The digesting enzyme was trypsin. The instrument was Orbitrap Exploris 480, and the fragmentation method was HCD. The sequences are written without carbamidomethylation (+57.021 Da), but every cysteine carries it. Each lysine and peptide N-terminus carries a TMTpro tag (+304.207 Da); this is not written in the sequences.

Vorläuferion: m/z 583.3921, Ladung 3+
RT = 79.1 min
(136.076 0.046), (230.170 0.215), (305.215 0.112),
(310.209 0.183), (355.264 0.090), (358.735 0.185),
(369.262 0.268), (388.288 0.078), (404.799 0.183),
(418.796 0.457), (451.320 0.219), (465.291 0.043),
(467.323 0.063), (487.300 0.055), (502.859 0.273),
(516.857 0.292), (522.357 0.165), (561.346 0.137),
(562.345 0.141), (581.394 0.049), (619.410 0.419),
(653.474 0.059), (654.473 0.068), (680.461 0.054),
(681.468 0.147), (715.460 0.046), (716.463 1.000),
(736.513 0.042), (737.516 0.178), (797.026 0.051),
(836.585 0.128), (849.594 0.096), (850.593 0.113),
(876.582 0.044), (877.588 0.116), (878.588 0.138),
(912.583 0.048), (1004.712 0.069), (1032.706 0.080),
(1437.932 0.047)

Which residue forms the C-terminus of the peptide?
K, that is, lysine.

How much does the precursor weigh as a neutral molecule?
1747.154 Da [(m/z − 1.00728) × 3].

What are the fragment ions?
305.215  whole tag
310.209  y3++
358.735  y4++
369.262  b1++
418.796  b2++
451.320  y1+
467.323  b3++
516.857  b4++
522.357  y2+
619.410  y3+
716.463  y4+
737.516  b1+
836.585  b2+
912.583  y6+
1004.712  a4+
1032.706  b4+

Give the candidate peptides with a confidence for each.
KVPVPPAK - 99%

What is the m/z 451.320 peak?
It is y1+ at m/z 451.320: the last residue (K), charge 1+.